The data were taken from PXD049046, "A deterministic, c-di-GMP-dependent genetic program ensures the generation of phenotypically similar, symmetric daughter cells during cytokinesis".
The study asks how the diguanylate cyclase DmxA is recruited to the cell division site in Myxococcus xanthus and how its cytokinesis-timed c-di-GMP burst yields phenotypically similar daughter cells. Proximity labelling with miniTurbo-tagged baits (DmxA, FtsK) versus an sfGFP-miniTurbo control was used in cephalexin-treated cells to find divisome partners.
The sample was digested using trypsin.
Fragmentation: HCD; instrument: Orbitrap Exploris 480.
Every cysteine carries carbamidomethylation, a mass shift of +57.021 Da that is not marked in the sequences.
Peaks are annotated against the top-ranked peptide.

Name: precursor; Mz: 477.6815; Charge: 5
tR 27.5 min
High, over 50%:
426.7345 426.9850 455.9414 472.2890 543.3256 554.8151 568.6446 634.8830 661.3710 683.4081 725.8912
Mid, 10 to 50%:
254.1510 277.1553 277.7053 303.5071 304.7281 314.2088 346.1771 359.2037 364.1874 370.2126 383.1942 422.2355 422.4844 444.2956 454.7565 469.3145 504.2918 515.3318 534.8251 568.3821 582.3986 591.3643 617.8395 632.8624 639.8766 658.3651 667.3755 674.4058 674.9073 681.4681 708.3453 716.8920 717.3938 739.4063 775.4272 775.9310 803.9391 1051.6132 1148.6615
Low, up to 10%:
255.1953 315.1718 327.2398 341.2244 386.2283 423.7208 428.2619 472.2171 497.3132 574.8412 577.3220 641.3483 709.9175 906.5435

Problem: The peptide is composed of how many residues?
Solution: Number of residues: 22.

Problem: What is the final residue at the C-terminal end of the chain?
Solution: R, that is, arginine.

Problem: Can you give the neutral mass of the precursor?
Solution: 2383.371 Da, obtained as 5 × (m/z − 1.00728).

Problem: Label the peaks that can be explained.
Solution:
mz,ion
658.3651,y5
386.2283,y6++ +I
454.7565,y7++ +H
303.5071,y7+++
504.2918,y8++ +V
554.8151,y9++ +T
370.2126,y9+++
632.8624,y11++ +GV
661.3710,y12++ +G
725.8912,y13++ +E
775.4272,y14++ +V
803.9391,y15++ +G
568.6446,y16+++ +P
469.3145,b4
582.3986,b5 +L
681.4681,b6 +V
716.8920,y13-H2O++
254.1510,int(VPG)
383.1942,int(PGVE)
717.3938,y13-H2O++ isotope
775.9310,y14++ isotope

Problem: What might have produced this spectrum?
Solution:
1. LKNLLVPGVEGGVTVHIPTRER (0.99)

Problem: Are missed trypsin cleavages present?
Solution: Yes: after K2 and R20 (2 in all).

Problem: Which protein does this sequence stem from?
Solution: Aconitate hydratase (acnA, A0A7Y4IGI1), residues 744 to 765 (not unique: other genes encoding it, 1).

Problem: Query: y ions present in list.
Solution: y5, y6, y7, y8, y9, y11, y12, y13, y14, y15 and y16.